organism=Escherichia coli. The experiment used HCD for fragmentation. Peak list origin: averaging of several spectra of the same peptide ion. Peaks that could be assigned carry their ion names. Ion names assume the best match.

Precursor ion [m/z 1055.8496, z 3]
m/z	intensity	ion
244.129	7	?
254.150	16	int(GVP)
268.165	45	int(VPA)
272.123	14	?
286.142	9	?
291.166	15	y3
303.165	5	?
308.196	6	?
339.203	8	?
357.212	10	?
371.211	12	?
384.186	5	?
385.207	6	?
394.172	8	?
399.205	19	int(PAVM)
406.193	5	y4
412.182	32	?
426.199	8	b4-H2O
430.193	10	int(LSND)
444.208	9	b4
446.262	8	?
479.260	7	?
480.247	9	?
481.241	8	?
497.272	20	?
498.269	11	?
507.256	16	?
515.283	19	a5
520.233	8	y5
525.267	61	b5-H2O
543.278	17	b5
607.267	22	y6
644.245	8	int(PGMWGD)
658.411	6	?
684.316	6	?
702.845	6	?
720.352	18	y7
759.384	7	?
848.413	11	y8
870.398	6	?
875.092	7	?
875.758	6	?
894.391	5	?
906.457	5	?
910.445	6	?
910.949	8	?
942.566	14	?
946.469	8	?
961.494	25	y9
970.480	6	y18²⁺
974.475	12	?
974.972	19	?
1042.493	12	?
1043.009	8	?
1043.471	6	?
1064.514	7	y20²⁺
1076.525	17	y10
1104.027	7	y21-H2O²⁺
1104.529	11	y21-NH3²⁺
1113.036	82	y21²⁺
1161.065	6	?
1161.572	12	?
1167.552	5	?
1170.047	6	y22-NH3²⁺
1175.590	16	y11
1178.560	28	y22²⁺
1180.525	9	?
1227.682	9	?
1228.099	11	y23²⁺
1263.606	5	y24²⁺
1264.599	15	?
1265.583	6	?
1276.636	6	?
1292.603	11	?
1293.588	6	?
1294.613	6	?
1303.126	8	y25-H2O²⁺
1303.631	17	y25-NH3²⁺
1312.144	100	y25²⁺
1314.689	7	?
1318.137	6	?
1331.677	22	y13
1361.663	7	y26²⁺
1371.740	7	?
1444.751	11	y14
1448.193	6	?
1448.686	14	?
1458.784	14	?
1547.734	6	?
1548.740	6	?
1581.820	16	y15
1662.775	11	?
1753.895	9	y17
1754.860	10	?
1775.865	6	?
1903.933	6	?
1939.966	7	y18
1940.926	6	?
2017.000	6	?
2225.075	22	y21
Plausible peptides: {"(cm)-TLNGVPAVMPGMWGDHLGVVDLQLSNDSGK": "near certain, 99%"}
PTMs: carboxymethylation on the N-terminus
Calculated mass: 3164.5271 Da
From protein: 2',3'-cyclic-nucleotide 2'-phosphodiesterase/3'-nucleotidase (cpdB, P08331)
Residues whose order the peaks leave open: T1-G4, G11-M12, G14-D15, G18-V19, S28-K30